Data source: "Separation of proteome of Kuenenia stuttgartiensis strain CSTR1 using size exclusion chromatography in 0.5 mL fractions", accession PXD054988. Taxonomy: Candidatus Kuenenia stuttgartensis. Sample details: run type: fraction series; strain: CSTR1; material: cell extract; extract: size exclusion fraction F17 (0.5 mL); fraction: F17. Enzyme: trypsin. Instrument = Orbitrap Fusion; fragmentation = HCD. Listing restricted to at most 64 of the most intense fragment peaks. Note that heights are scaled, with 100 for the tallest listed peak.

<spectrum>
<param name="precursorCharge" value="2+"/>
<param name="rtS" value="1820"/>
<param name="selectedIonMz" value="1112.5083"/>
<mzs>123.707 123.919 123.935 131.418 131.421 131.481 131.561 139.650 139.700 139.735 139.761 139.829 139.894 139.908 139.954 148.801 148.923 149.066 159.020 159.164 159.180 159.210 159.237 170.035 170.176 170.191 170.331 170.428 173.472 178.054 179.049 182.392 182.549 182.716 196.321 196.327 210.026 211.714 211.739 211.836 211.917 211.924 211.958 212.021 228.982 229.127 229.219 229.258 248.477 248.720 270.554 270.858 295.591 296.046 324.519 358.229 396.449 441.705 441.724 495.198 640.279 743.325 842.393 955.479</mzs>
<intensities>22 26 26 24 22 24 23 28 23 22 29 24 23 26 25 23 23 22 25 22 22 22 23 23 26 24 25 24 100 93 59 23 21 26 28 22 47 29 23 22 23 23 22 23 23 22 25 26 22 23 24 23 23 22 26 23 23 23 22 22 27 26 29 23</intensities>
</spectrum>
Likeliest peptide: VANEEEAVLVANDTEYGLGAC[Carbamidomethyl], fair, 80%
Precursor neutral mass: 2223.002 Da
Explained peaks: 179.049: y1 +C[Carbamidomethyl], 640.279: y6, 743.325: b7, 842.393: b8 +V, 955.479: b9 +L